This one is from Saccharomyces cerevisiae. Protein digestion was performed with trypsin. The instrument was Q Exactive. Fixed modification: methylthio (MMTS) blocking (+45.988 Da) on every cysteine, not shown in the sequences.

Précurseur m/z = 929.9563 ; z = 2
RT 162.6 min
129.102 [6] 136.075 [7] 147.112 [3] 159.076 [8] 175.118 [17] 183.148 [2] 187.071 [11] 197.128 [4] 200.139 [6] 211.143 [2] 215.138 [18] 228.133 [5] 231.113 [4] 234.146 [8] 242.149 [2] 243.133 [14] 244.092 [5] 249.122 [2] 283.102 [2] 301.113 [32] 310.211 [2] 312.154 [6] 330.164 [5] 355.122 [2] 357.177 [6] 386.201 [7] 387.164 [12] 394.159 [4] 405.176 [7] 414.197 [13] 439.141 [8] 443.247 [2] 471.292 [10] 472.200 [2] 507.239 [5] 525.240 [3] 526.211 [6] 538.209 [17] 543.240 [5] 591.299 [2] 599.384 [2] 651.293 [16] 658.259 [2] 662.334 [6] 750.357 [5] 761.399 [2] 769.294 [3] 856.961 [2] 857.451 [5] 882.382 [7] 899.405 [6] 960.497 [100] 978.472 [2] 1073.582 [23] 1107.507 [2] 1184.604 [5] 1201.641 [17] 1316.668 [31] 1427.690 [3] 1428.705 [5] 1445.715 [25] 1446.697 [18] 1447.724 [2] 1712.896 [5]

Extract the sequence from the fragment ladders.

Precursor (2+) at m/z 929.9563: neutral mass 1857.898 Da.

y series | from C-terminus | start H2O + H+ (19.018):
y1 175.118: +156.100 = R
y3 439.141: +264.023 = a gap that fits C(+45.99) + D (order open)
y4 538.209: +99.068 = V
y5 651.293: +113.084 = L/I
y6 750.357: +99.064 = V
y8 960.497: +210.140 = a gap that fits L/I + P (order open)
y9 1073.582: +113.085 = L/I
y10 1201.641: +128.059 = Q
y11 1316.668: +115.027 = D
y12 1445.715: +129.047 = E
Gap between the last y ion and the whole peptide (MH+): 413.19 = unidentified residues

Reading from the N-terminal end, the b series starts at a proton (1.007):
b? 187.071: +186.064 = a gap that fits W, or A + D, or E + G (order open)
b? 301.113: +114.042 = N
b? 414.197: +113.084 = L/I
b? 543.240: +129.043 = E
b? 658.259: +115.019 = D
b? 899.405: +241.146 = a gap that fits L/I + Q (order open)

These steps get as far as (186.064 Da)NLEDQL(210.140 Da)VLV(264.023 Da)R, leaving the gaps open. Read L as L or I.

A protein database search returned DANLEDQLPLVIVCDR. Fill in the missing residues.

Gap 186.064 -> DA (186.064)
Gap 210.140 -> PL (210.137)
Gap 264.023 -> C(mmts)D (264.024)
The whole peptide comes to 1857.896 Da, against 1857.898 measured.

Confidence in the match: firm, 99%
What each peak is: y8 960.497, b3 301.113, y11 1316.668, y12 1445.715, y9 1073.582, internal LE-CO 215.138, y10 1201.641, y1 175.118, y4 538.209, y5 651.293, internal LE 243.133, b4 414.197, b2 187.071, y3 439.141, a2 159.076, b8-NH3 882.382, a4 386.201, b8 899.405, b5-NH3 526.211, internal NLE 357.177, internal NL-CO 200.139, y6 750.357, internal NL 228.133, internal DQ 244.092, b5 543.240, y10-NH3 1184.604, b7-NH3 769.294, y12-H2O 1427.690, internal QL 242.149, internal PLV 310.211, b3-H2O 283.102, b6 658.259, internal LP-CO 183.148, internal LP 211.143, internal NLED 472.200